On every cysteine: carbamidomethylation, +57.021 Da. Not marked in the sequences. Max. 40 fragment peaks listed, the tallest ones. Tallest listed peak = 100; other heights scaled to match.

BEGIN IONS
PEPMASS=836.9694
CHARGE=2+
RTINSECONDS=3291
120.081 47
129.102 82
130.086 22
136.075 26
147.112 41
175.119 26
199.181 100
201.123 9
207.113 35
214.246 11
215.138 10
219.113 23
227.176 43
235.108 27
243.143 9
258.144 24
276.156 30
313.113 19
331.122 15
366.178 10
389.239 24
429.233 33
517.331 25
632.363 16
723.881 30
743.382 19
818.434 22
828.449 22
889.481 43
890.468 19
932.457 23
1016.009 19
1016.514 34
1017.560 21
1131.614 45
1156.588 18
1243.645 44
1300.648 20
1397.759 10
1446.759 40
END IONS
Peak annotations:
| m/z | ion |
|---|---|
| 129.10 | y1-H2O |
| 130.09 | y1-NH3 |
| 147.11 | y1 |
| 199.18 | a2 |
| 201.12 | internal IS |
| 227.18 | b2 |
| 243.14 | internal NK |
| 258.14 | y2-H2O |
| 276.16 | y2 |
| 389.24 | y3 |
| 429.23 | b4 |
| 517.33 | y4 |
| 632.36 | y5 |
| 723.88 | y12++ |
| 818.43 | y6 |
| 828.45 | prec-NH3++ |
| 889.48 | y7 |
| 1017.56 | y8 |
| 1131.61 | y9 |
| 1156.59 | b10 |
| 1397.76 | b12 |
| 1446.76 | y12 |
ID: LISDINKAWDKLEK
Reliability: 99%
Close rivals: none
Modified residues: none | Monoisotopic mass: 1671.9196 Da | Error: +2.8 ppm | Intensity explained: 62% | Cleavages seen: 11 of 13 | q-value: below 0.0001 | Source protein: Uncharacterized protein (DPMN_099625, A0A9D4LFZ0) | Organism: Dreissena polymorpha | Precursor neutral mass: 1671.924 Da | Order not shown by the fragments: S3-D4

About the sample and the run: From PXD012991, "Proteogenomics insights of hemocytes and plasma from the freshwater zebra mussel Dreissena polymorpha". Biological source: Dreissena polymorpha. Digestion of the proteins employed trypsin. Instrument used: Q Exactive.